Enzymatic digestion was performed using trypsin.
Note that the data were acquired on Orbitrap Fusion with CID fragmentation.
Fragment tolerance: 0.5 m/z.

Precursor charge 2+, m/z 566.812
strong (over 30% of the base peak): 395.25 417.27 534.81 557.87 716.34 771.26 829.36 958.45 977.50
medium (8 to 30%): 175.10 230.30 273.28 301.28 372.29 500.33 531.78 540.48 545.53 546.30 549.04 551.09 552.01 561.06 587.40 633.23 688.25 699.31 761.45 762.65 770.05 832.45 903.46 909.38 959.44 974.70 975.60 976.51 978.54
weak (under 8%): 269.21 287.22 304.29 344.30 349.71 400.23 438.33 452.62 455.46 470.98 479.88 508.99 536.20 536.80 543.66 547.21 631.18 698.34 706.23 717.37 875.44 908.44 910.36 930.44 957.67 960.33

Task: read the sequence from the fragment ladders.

The precursor appears at m/z 566.812 with charge 2+; its neutral mass is 1131.609 Da.

Starting from water plus a proton (19.018), the y series reads from the C-terminus:
y1 175.10: +156.08 = R
y2 304.29: +129.19 = E
y3 417.27: +112.98 = L/I
y4 546.30: +129.03 = E
y5 633.23: +86.93 = S
y6 761.45: +128.22 = Q
y7 832.45: +71.00 = A
The gap from the last y ion to the whole peptide (MH+) is 300.17, which corresponds to A with the terminal +229.16

b series | from N-terminus | start H+ (1.007):
b1 301.28: +300.27 = A with the terminal +229.16
b2 372.29: +71.01 = A
b3 500.33: +128.04 = Q
b4 587.40: +87.07 = S
b5 716.34: +128.94 = E
b6 829.36: +113.02 = L/I
b7 958.45: +129.09 = E
What is left from the last b ion to MH+ less water: 156.16 = R

The matched peptide is [TMT6plex]-AAQSEIER, calculated mass 1131.609 Da. The ladders do not distinguish L from I.

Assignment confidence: confident, 99%
Ion assignments:
  175.10 y1
  304.29 y2
  417.27 y3
  546.30 y4
  633.23 y5
  761.45 y6
  832.45 y7
  301.28 b1
  372.29 b2
  500.33 b3
  587.40 b4
  716.34 b5
  829.36 b6
  958.45 b7
  287.22 y2-NH3
  400.23 y3-NH3
  698.34 b5-H2O
  699.31 b5-NH3
  273.28 a1
  344.30 a2
  557.87 p-H2O++
  717.37 b5 isotope
  959.44 b7 isotope